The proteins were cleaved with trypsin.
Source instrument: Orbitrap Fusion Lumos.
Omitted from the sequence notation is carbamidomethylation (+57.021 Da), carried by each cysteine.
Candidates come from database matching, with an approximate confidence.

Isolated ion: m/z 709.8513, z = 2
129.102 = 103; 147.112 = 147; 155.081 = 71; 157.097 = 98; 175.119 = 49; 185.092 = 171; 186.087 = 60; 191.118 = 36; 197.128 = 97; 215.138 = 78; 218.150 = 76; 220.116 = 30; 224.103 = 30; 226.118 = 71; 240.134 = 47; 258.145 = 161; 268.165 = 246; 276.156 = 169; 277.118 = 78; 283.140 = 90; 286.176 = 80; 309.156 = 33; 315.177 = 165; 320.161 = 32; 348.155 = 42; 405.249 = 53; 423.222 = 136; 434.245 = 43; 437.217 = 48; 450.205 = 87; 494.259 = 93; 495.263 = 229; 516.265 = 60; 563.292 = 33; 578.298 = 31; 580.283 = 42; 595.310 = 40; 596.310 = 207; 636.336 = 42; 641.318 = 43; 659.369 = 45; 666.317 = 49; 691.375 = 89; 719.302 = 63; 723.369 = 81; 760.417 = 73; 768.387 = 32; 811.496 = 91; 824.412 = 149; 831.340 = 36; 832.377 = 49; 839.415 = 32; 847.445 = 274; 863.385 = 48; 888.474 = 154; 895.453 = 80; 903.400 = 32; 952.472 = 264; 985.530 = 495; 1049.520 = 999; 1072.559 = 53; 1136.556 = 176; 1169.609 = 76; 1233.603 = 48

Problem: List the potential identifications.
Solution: NAPSPGATSSM(ox)AIAK
Confidence in the match: almost certain

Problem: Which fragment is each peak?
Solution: 129.102 y1-H2O, 147.112 y1, 186.087 b2, 218.150 y2, 226.118 int PGA, 283.140 b3, 516.265 y11-H2O^2, 636.336 y6, 659.369 y7-CH4SO, 723.369 y7, 760.417 y8-CH4SO, 824.412 y8, 888.474 y10-CH4SO, 895.453 y9, 952.472 y10, 985.530 y11-CH4SO, 1049.520 y11, 1072.559 y12-CH4SO, 1136.556 y12, 1169.609 y13-CH4SO, 1233.603 y13

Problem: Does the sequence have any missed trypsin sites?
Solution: Missed sites: 0.